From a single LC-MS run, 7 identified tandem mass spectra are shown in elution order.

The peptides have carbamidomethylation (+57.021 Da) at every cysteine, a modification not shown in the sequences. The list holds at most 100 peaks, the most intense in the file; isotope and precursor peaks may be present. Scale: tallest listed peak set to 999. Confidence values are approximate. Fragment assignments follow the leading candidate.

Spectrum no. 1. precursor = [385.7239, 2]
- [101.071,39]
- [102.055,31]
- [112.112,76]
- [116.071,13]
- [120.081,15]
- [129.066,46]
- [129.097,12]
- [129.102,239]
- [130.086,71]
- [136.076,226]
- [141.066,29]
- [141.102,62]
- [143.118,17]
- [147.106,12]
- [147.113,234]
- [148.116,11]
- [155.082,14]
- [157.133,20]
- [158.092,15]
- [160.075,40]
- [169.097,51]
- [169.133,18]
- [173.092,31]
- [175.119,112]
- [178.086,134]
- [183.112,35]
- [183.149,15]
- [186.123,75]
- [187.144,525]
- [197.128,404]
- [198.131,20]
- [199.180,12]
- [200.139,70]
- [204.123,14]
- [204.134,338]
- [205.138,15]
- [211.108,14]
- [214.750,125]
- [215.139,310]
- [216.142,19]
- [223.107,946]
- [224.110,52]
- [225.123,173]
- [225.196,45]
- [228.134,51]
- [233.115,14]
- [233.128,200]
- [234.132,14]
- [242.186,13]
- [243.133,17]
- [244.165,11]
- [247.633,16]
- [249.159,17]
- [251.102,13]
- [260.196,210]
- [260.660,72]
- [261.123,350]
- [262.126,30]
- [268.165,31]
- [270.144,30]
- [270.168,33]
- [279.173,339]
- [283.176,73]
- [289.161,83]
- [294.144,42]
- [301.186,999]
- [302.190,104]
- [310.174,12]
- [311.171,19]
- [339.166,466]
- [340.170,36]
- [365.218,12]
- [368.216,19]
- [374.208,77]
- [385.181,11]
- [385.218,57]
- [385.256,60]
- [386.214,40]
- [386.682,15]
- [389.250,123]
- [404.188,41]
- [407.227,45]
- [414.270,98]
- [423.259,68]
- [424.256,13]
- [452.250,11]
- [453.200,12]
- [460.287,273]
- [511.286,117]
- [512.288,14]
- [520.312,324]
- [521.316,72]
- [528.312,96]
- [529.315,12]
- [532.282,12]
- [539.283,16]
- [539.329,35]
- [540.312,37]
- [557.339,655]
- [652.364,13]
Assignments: 147.113 [y1 +K], 204.134 [y2 +G], 301.186 [y3 +P], 414.270 [y4 +L], 528.312 [y5 +N], 243.133 [b2 +EL], 129.102 [y1-H2O], 130.086 [y1-NH3], 186.123 [y2-H2O], 283.176 [y3-H2O], 511.286 [y5-NH3], 225.123 [b2-H2O], 339.166 [b3-H2O], 452.250 [b4-H2O], 102.055 [a1], 215.139 [a2], 268.165 [int(LPG)], 148.116 [y1 iso1], 205.138 [y2 iso1], 216.142 [a2 iso1], 302.190 [y3 iso1], 340.170 [b3-H2O iso1], 512.288 [y5-NH3 iso1], 529.315 [y5 iso1]
ID: ELNLPGK (confidence 85%)
Theoretical neutral mass: 769.4334 Da; Precursor error: -0.2 ppm; Explained intensity: 34%; Protein: Saccharopine dehydrogenase (lys, B9L7P1)

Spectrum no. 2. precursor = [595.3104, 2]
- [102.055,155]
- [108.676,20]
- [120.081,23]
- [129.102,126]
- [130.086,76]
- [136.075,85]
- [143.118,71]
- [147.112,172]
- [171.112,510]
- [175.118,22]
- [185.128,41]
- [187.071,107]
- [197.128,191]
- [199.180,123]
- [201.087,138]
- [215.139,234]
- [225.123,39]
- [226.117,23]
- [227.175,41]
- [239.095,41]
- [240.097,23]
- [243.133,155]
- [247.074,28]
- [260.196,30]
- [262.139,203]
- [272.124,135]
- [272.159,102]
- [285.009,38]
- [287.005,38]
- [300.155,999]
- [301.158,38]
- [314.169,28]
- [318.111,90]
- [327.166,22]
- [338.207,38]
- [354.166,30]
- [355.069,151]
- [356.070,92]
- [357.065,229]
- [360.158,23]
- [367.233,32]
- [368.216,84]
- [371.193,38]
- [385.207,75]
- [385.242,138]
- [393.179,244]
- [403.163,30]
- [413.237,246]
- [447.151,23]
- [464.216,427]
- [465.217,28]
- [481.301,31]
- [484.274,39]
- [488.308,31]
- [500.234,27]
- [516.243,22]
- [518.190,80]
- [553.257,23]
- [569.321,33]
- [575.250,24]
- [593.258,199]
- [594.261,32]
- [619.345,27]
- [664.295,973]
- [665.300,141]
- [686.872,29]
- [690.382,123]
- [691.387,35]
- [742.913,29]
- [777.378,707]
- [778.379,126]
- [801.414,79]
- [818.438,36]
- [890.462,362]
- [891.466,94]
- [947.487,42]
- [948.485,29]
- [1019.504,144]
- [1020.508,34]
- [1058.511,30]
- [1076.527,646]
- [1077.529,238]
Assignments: 147.112 [y1 +K], 262.139 [y2 +D], 393.179 [y3 +M], 464.216 [y4 +A], 593.258 [y5 +E], 664.295 [y6 +A], 777.378 [y7 +I], 890.462 [y8 +L], 1019.504 [y9 +E], 1076.527 [y10 +G], 171.112 [b2 +IG], 300.155 [b3 +E], 413.237 [b4 +L], 129.102 [y1-H2O], 130.086 [y1-NH3], 575.250 [y5-H2O], 1058.511 [y10-H2O], 143.118 [a2], 272.159 [a3], 385.242 [a4], 185.128 [int(IA)], 187.071 [int(GE)], 199.180 [int(LI-CO)], 201.087 [int(AE)], 215.139 [int(EL-CO)], 225.123 [int(EL-H2O)], 227.175 [int(LI)], 243.133 [int(EL)], 247.074 [int(MD)], 272.124 [int(AEA)], 314.169 [int(IAE)], 318.111 [int(AMD)], 385.207 [int(IAEA)], 403.163 [int(AEAM)], 447.151 [int(EAMD)], 102.055 [immonium E], 301.158 [b3 iso1], 465.217 [y4 iso1], 594.261 [y5 iso1], 665.300 [y6 iso1], 778.379 [y7 iso1], 891.466 [y8 iso1], 1020.508 [y9 iso1], 1077.529 [y10 iso1]
ID: IGELIAEAMDK (confidence 99%)
Theoretical neutral mass: 1188.6060 Da; Precursor error: +0.2 ppm; Explained intensity: 81%; Protein: Chaperonin GroEL (groEL, B9L698)

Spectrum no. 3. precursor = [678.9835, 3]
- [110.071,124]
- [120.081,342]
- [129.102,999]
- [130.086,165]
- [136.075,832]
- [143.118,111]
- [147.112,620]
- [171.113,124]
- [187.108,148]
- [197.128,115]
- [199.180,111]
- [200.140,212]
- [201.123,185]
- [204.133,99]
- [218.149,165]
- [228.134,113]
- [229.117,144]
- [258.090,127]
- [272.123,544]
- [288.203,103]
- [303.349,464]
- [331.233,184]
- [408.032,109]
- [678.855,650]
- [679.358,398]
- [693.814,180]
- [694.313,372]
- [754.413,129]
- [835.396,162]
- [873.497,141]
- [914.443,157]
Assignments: 147.112 [y1 +K], 218.149 [y2 +A], 331.233 [y3 +I], 754.413 [y6 +YM[Oxidation]I], 914.443 [y7 +C], 693.814 [y11^2+], 272.123 [b3 +GVD], 130.086 [y1-NH3], 200.140 [y2-H2O], 201.123 [y2-NH3], 129.102 [a2], 229.117 [int(DL)], 258.090 [int(PC)], 136.075 [immonium Y]
ID: GVDLYTPCNTCYM[Oxidation]IIAK (confidence 90%)
Theoretical neutral mass: 2033.9261 Da; Precursor error: +1.3 ppm; Explained intensity: 56%; Protein: CoB--CoM heterodisulfide reductase subunit B (NAMH_1123, B9LA62)

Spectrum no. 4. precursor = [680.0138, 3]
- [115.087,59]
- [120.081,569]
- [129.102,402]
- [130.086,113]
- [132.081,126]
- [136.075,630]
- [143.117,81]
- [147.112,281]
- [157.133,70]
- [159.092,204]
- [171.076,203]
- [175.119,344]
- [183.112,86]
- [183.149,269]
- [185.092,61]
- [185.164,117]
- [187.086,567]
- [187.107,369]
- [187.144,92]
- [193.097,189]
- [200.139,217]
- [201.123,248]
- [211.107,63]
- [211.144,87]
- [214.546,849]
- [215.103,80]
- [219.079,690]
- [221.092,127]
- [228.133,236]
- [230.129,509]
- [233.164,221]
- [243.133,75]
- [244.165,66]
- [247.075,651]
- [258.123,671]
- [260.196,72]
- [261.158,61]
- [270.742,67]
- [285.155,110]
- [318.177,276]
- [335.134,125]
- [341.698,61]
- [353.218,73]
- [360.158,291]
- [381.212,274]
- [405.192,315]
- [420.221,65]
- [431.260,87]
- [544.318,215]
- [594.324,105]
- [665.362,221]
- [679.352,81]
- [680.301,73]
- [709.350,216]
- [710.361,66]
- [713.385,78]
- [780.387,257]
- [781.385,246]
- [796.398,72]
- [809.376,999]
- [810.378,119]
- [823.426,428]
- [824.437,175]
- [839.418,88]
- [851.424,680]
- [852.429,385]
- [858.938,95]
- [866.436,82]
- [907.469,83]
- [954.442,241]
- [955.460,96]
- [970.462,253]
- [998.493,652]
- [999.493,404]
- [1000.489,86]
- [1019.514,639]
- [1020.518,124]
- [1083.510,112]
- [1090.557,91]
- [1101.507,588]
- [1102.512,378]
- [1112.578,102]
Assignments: 147.112 [y1 +K], 261.158 [y2 +N], 318.177 [y3 +G], 431.260 [y4 +I], 665.362 [y6 +SF], 823.426 [y8 +SA], 970.462 [y9 +M[Oxidation]], 228.133 [b2 +QV], 285.155 [b3 +G], 129.102 [y1-H2O], 130.086 [y1-NH3], 211.107 [b2-NH3], 381.212 [b4-NH3], 594.324 [b6-NH3], 866.436 [b9-H2O], 200.139 [a2], 1019.514 [p^2+], 120.081 [immonium F]
ID: QVGLNVASDALM[Oxidation]SASFIGNK (confidence 90%)
Theoretical neutral mass: 2037.0201 Da; Precursor error: -0.3 ppm; Explained intensity: 22%; Protein: Indolepyruvate oxidoreductase subunit IorA (NAMH_0992, B9L9T4)

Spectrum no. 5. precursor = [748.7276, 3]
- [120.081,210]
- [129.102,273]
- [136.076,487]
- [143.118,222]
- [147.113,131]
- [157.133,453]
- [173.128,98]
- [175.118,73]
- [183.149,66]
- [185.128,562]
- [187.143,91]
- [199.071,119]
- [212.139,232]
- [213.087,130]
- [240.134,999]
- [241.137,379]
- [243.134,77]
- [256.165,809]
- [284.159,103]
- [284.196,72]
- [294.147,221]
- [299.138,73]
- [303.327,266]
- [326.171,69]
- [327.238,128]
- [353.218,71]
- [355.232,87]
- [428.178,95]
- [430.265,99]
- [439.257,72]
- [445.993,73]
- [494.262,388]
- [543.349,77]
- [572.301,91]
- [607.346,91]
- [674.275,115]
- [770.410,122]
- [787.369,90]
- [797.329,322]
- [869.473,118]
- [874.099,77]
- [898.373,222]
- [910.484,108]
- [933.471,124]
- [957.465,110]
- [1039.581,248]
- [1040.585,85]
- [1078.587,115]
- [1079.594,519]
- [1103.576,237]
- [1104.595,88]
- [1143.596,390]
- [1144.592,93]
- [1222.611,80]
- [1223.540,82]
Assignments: 147.113 [y1 +K], 294.147 [y2 +M[Oxidation]], 494.262 [y4 +SL], 607.346 [y5 +I], 770.410 [y6 +Y], 933.471 [y7 +Y], 1103.576 [y9 +GI], 185.128 [b2 +AI], 256.165 [b3 +A], 355.232 [b4 +V], 129.102 [y1-H2O], 430.265 [y4-CH4SO], 543.349 [y5-CH4SO], 869.473 [y7-CH4SO], 1039.581 [y9-CH4SO], 157.133 [a2], 327.238 [a4], 284.159 [int(VPS)], 284.196 [int(IAV)], 428.178 [int(PSQD)], 674.275 [int(PSQDM[Oxidation]V)], 136.076 [immonium Y], 1040.585 [y9-CH4SO iso1]
ID: AIAVPSQDM[Oxidation]VLGIYYISLM[Oxidation]K (confidence 99%)
Theoretical neutral mass: 2243.1582 Da; Precursor error: +1.2 ppm; Explained intensity: 47%; Protein: DNA-directed RNA polymerase subunit beta' (rpoC, B9L7J7)

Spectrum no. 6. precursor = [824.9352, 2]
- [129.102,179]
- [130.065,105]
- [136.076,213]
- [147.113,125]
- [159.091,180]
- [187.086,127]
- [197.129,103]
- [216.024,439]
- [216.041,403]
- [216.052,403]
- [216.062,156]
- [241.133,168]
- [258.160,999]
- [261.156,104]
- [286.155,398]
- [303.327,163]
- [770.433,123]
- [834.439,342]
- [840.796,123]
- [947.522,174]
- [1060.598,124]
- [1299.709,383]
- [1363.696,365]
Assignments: 147.113 [y1 +K], 834.439 [y8], 947.522 [y9 +I], 1060.598 [y10 +I], 286.155 [b2 +WV], 129.102 [y1-H2O], 1299.709 [y13-CH4SO], 258.160 [a2], 159.091 [immonium W]
ID: WVSSEIIAM[Oxidation]IDAAVK (confidence 90%)
Theoretical neutral mass: 1647.8542 Da; Precursor error: +1.0 ppm; Explained intensity: 49%; Protein: DUF505 domain-containing protein (NAMH_1115, B9LA53)

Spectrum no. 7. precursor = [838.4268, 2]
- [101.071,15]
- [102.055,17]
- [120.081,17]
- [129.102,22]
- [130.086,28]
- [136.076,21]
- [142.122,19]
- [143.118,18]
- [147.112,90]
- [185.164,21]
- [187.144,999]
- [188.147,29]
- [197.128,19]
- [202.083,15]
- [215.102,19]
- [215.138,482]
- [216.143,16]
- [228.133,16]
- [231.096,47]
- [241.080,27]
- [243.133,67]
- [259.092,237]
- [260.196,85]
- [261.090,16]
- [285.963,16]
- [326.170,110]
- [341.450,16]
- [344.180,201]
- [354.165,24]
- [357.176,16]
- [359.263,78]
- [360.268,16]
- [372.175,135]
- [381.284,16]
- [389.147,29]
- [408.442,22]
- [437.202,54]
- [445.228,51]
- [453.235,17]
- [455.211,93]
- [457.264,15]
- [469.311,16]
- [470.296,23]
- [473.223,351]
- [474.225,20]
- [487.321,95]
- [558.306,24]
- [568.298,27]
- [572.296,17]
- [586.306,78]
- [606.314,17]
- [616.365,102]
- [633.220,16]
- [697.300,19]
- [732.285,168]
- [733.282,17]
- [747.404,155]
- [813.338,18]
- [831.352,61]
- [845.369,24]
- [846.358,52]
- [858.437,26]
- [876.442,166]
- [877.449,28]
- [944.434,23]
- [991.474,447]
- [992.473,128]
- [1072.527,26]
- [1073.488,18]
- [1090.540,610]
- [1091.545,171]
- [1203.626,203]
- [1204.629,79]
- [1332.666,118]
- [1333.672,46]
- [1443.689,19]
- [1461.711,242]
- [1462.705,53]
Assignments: 147.112 [y1 +K], 260.196 [y2 +I], 359.263 [y3 +V], 487.321 [y4 +Q], 616.365 [y5 +E], 747.404 [y6 +M], 876.442 [y7 +E], 991.474 [y8 +D], 1090.540 [y9 +V], 1203.626 [y10 +I], 1332.666 [y11 +E], 1461.711 [y12 +E], 215.138 [b2 +TI], 344.180 [b3 +E], 473.223 [b4 +E], 586.306 [b5 +I], 129.102 [y1-H2O], 130.086 [y1-NH3], 469.311 [y4-H2O], 470.296 [y4-NH3], 858.437 [y7-H2O], 1072.527 [y9-H2O], 1443.689 [y12-H2O], 197.128 [b2-H2O], 326.170 [b3-H2O], 455.211 [b4-H2O], 568.298 [b5-H2O], 187.144 [a2], 445.228 [a4], 215.102 [int(VD)], 228.133 [int(QV)], 231.096 [int(EE-CO)], 241.080 [int(EE-H2O)], 243.133 [int(IE)], 259.092 [int(EE)], 261.090 [int(EM)], 354.165 [int(IEE-H2O)], 357.176 [int(EQV)], 372.175 [int(IEE)], 389.147 [int(MEQ)], 101.071 [immonium Q], 102.055 [immonium E], 188.147 [a2 iso1], 216.143 [b2 iso1], 360.268 [y3 iso1], 474.225 [b4 iso1], 877.449 [y7 iso1], 992.473 [y8 iso1], 1091.545 [y9 iso1], 1204.629 [y10 iso1], 1333.672 [y11 iso1], 1462.705 [y12 iso1]
ID: TIEEIVDEMEQVIK (confidence 99%)
Theoretical neutral mass: 1674.8386 Da; Precursor error: +0.3 ppm; Explained intensity: 89%; Protein: Adenylate kinase (adk, B9L9Y8)

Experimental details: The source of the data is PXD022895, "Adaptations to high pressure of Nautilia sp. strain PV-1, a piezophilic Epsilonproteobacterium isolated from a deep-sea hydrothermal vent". Source species: Nautilia sp. PV-1. The study examines how hydrostatic pressure affects protein expression in a piezophilic, thermophilic, chemolithoautotrophic deep-sea vent bacterium. Cells were grown in a high-pressure continuous culture at high pressure (20 MPa) and low pressure, and in low-pressure batch culture, and compared by label-free spectral-counting proteomics with two biological and two technical replicates. Protein digestion was performed with trypsin. The instrument used was Q Exactive HF.